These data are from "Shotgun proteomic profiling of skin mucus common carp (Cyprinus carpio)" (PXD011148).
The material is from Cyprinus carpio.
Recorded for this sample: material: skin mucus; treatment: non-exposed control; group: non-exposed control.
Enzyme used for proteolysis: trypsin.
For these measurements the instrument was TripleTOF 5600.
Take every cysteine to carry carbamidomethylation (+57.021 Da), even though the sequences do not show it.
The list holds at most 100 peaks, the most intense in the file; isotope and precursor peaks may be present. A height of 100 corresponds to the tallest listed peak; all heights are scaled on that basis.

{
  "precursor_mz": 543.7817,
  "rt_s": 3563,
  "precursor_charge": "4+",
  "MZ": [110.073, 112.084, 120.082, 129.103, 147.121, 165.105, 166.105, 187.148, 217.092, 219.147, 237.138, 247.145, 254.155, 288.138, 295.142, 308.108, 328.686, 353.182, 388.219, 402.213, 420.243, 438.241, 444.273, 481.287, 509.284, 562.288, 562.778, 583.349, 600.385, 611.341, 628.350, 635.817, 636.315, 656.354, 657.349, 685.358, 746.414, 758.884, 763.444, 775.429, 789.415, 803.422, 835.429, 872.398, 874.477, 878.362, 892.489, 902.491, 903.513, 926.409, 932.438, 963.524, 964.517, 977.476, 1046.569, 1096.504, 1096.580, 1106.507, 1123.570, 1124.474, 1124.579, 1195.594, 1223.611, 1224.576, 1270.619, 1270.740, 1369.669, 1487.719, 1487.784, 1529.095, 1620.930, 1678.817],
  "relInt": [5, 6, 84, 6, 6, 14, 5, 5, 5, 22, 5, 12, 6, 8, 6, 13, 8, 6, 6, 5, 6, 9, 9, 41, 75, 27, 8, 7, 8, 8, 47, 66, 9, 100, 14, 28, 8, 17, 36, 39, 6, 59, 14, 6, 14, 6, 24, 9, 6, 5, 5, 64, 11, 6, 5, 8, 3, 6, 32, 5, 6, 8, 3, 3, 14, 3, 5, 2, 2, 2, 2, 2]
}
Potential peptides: {"RPPSAFFVFCAEYRPTVK": 0.99}
Mods: only the fixed ones
Elemental formula: C102H150N26O25S
Monoisotopic mass: 2171.0986 Da
Error: -0.4 ppm
Share of listed intensity explained: 77%
Cleavages seen: 11 of 17
From protein: High mobility group protein B2 (LOC109066337, A0A8C2HEQ5)
Measured neutral mass: 2171.098 Da
Marked peaks: imm(F) (120.082), y(1)-H2O (129.103), internal FV-CO (219.147), b(2)-NH3 (237.138), internal FV (247.145), internal FF (295.142), internal FC (308.108), b(6)^2 (328.686), internal PPSA (353.182), b(7)^2 (402.213), b(4)-H2O (420.243), b(4) (438.241), y(4) (444.273), a(5) (481.287), b(5) (509.284), y(9)^2 (562.288), y(5)-NH3 (583.349), y(5) (600.385), y(10)^2 (635.817), y(10)^2 isotope (636.315), b(6) (656.354), y(11)^2 (685.358), y(6)-NH3 (746.414), y(12)^2 (758.884), y(6) (763.444), a(7) (775.429), b(7) (803.422), y(7)-H2O (874.477), y(7) (892.489), b(8) (902.491), y(8) (963.524), y(9) (1123.570), y(9) isotope (1124.579), y(10) (1270.619), y(11) (1369.669)